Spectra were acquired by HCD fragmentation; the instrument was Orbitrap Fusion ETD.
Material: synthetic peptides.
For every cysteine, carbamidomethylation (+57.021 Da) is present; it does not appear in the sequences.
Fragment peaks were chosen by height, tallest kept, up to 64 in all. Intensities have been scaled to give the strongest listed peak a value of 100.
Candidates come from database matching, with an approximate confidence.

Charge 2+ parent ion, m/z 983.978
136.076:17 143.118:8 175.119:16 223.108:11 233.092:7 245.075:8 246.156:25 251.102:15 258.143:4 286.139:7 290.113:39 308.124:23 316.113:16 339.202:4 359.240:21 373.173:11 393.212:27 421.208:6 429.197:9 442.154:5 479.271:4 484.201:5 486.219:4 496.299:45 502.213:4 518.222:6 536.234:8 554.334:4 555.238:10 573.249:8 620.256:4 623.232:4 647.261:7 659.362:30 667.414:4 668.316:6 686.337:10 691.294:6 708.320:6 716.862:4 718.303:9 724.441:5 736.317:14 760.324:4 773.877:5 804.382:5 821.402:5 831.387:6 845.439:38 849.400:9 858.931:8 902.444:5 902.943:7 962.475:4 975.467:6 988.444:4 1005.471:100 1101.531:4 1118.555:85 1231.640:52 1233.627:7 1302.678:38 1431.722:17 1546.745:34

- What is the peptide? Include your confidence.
  YSGIDEALLCWYHIAR (prob. 0.99)

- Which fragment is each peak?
  imm(Y) at 136.076, y(1) at 175.119, a(2) at 223.108, b(2)-H2O at 233.092, int(DE) at 245.075, y(2) at 246.156, b(2) at 251.102, int(SGI) at 258.143, int(GID) at 286.139, b(3)-H2O at 290.113, b(3) at 308.124, int(DEA) at 316.113, y(3) at 359.240, int(SGID) at 373.173, a(4) at 393.212, b(4) at 421.208, int(IDEA) at 429.197, y(4)-NH3 at 479.271, y(4) at 496.299, b(5)-H2O at 518.222, b(5) at 536.234, b(6)-H2O at 647.261, y(5) at 659.362, a(7) at 708.320, b(7)-H2O at 718.303, b(7) at 736.317, y(12)(2+) at 773.877, a(8) at 821.402, b(8)-H2O at 831.387, y(6) at 845.439, b(8) at 849.400, y(14)(2+) at 858.931, y(15)(2+) at 902.444, y(15)(2+) iso1 at 902.943, b(9) at 962.475, p-NH3(2+) at 975.467, y(7)-NH3 at 988.444, y(7) at 1005.471, y(8)-NH3 at 1101.531, y(8) at 1118.555, y(9) at 1231.640, y(10) at 1302.678, y(11) at 1431.722, y(12) at 1546.745

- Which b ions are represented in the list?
  b2, b3, b4, b5, b7, b8 and b9.

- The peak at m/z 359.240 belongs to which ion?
  Ion: y(3). m/z: 359.240. Corresponds to the last 3 residues (IAR), charge 1+.

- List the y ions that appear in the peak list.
  y1, y2, y3, y4, y5, y6, y7, y8, y9, y10, y11, y12, y14 and y15.